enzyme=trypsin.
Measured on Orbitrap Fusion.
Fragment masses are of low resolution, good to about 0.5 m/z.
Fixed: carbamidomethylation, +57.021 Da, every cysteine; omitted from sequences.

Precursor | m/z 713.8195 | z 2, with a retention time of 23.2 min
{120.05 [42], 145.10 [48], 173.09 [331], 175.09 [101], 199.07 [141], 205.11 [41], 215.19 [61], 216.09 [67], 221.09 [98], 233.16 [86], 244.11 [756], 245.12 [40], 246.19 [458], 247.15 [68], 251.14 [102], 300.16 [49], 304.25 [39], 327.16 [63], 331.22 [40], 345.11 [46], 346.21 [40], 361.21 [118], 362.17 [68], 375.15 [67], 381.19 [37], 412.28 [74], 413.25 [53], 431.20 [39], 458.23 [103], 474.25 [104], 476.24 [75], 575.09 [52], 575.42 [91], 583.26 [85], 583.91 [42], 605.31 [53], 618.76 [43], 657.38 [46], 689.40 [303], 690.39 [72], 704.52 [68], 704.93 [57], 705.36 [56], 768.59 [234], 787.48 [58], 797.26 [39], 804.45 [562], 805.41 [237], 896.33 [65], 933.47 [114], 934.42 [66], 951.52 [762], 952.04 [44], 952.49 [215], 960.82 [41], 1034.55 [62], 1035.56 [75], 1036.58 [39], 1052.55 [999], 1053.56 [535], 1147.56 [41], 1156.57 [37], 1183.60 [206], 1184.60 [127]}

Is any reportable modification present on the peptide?
No reportable modification.

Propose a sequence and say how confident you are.
DGAMTFDNTIDAR (99%)

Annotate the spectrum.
{"175.09": "y1", "246.19": "y2", "361.21": "y3", "474.25": "y4", "575.42": "y5", "689.40": "y6", "804.45": "y7", "951.52": "y8", "1052.55": "y9", "1183.60": "y10", "173.09": "b2", "244.11": "b3", "375.15": "b4", "476.24": "b5", "787.48": "y7-NH3", "933.47": "y8-H2O", "1034.55": "y9-H2O", "1035.56": "y9-NH3", "583.26": "y10-H2O++", "458.23": "b5-H2O", "605.31": "b6-H2O", "145.10": "a2", "216.09": "a3", "704.93": "prec-H2O++", "120.05": "immonium F", "690.39": "y6 isotope", "805.41": "y7 isotope", "1036.58": "y9-NH3 isotope", "1053.56": "y9 isotope", "1184.60": "y10 isotope"}

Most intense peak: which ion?
m/z 1052.55 is identified as y9, representing the last 9 residues (TFDNTIDAR), charge 1+.